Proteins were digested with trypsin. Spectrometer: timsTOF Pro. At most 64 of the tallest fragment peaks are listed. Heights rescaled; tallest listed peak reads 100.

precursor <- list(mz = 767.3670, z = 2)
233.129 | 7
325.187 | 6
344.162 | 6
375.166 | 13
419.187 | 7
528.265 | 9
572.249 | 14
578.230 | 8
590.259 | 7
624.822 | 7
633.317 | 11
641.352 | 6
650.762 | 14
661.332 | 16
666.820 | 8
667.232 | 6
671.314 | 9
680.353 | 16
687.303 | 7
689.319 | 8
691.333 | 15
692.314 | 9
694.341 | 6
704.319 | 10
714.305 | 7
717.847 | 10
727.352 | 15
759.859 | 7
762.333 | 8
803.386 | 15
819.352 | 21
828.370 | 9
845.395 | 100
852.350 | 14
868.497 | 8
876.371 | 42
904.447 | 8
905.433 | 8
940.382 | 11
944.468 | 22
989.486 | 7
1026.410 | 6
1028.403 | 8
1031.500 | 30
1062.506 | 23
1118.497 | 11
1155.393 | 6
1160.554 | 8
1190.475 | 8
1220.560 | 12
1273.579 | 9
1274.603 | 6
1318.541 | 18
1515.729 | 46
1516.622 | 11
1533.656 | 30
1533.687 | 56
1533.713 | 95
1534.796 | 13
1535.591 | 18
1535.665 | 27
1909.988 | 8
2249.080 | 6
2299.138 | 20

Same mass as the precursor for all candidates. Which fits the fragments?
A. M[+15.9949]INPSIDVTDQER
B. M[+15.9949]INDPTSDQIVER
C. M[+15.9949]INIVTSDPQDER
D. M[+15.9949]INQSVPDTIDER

M[+15.9949]INQSVPDTIDER, candidate D. b and y ion matches: 3 for A, 2 for B, 3 for C and 9 for D.

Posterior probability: 0.99
Matched peaks:
233.129 a2
375.166 b3
419.187 y3
572.249 b5-H2O
590.259 b5
633.317 y5
661.332 a6
671.314 b6-H2O
689.319 b6
828.370 y7-NH3
845.395 y7
944.468 y8
1031.500 y9
1273.579 y11
1533.713 precursor